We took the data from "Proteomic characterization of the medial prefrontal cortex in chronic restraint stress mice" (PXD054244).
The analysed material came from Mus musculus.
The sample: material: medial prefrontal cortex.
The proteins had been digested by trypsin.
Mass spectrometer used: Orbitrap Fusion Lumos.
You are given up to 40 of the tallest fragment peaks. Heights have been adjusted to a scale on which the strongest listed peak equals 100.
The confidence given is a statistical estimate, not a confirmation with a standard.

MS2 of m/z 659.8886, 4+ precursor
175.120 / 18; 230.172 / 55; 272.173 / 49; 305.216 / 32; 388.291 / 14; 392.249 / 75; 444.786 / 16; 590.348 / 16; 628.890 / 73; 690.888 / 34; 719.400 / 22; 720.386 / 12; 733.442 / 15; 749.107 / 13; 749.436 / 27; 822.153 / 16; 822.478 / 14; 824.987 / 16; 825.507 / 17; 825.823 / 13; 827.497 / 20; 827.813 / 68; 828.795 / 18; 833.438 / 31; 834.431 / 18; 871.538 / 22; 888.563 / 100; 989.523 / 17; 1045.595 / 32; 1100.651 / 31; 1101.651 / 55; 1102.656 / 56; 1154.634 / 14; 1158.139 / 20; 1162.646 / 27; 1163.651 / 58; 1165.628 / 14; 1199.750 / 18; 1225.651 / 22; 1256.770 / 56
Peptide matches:
#1 [+304.2071]-SPTAGDK[+304.2071]DGPTLPSK[+304.2071]PR, probability 99%
Mods: a TMTpro tag on the N-terminus, a TMTpro tag on K7 and a TMTpro tag on K15 | Elemental formula: C97[13C]21H197N25[15N]6O35 | Monoisotopic mass: 2635.5115 Da | Matched intensity: 49% | Cleavages seen: 8 of 16 | Protein: Sodium/potassium/calcium exchanger 2 (Slc24a2, Q8BUN9) | Location: 312-328 | Observed mass: 2635.525 Da
Annotation: y1 (175.120); y2 (272.173); whole tag (305.216); b1 (392.249); y5 2+ (444.786); b3 (590.348); y9 2+ (628.890); b8 2+ (690.888); b9 2+ (719.400); int GDK[+304.2071]D (720.386); y16 3+ (749.107); y16 3+ iso1 (749.436); b6 (833.438); y5-NH3 (871.538); y5 (888.563); y8 (1199.750); y9 (1256.770)